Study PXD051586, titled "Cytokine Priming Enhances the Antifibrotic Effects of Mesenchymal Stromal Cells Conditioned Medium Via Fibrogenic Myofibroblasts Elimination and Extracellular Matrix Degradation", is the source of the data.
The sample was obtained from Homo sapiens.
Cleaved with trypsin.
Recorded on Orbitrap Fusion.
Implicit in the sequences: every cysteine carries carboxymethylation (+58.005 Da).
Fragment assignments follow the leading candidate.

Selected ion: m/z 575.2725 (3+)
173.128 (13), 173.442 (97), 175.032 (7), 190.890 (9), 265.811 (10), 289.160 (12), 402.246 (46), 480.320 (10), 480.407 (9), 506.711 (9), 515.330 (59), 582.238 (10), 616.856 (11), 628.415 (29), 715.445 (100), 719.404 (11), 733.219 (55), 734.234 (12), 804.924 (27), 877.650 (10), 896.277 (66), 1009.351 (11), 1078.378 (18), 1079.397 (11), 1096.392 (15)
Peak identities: {"715.445": "y6", "896.277": "b7", "515.330": "y4", "733.219": "b6", "402.246": "y3", "628.415": "y5", "1078.378": "b9-H2O", "1096.392": "b9", "289.160": "y2", "1009.351": "b8"}
Peptide: M[Oxidation]PCTED[Dehydrated]YLSLILNR (weak) / M[Oxidation]PCT[Dehydrated]EDYLSLILNR (very weak) / M[Oxidation]PCTE[Dehydrated]DYLSLILNR (very weak)
Same sequence; the site is what is uncertain.
Source protein: Albumin (ALB, P02769); Residues: 469-482; Organism: Bos taurus; Neutral mass: 1722.796 Da